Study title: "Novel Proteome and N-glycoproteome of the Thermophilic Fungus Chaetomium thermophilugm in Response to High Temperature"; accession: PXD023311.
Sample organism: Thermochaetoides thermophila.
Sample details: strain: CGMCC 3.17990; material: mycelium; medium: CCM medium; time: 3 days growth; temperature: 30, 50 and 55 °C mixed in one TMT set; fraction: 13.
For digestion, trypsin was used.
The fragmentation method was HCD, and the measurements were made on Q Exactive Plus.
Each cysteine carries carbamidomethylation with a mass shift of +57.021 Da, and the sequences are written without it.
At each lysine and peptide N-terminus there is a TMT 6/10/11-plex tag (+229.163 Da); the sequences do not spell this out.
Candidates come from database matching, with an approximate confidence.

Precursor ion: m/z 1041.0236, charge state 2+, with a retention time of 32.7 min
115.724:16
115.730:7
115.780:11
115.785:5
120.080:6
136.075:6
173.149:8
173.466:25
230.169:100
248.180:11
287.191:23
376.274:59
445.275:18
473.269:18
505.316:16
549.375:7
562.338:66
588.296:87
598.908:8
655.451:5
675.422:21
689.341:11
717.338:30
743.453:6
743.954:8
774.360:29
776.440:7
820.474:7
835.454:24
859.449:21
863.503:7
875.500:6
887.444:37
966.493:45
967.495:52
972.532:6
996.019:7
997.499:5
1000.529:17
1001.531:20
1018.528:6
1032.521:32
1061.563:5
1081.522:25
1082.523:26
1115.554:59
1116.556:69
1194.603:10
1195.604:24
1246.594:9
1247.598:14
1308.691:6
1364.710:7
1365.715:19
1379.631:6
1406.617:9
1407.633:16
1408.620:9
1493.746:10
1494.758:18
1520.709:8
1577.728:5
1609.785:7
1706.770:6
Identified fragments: 376.274 y1, 505.316 y2, 562.338 y3, 675.422 y4, 835.454 y5, 966.493 y6, 1081.522 y7, 1194.603 y8, 1364.710 y10, 1493.746 y11, 287.191 b1, 473.269 b2, 588.296 b3, 717.338 b4, 774.360 b5, 887.444 b6, 1000.529 b7, 1115.554 b8, 1246.594 b9, 1406.617 b10, 445.275 a2, 689.341 a4, 859.449 a6, 972.532 a7, 230.169 cleaved tag, 967.495 y6 13C, 1001.531 b7 13C, 1082.523 y7 13C, 1116.556 b8 13C, 1247.598 b9 13C
Assignment: GWDEGLLDMCIGEK, probability 99%
Chemical formula: C85[13C]8H147N19[15N]2O28S2
Mass error: -2.3 ppm
Cleavages seen: 13 of 13
From protein: peptidylprolyl isomerase (CTHT_0048110, G0SAX2)
Location: 81-94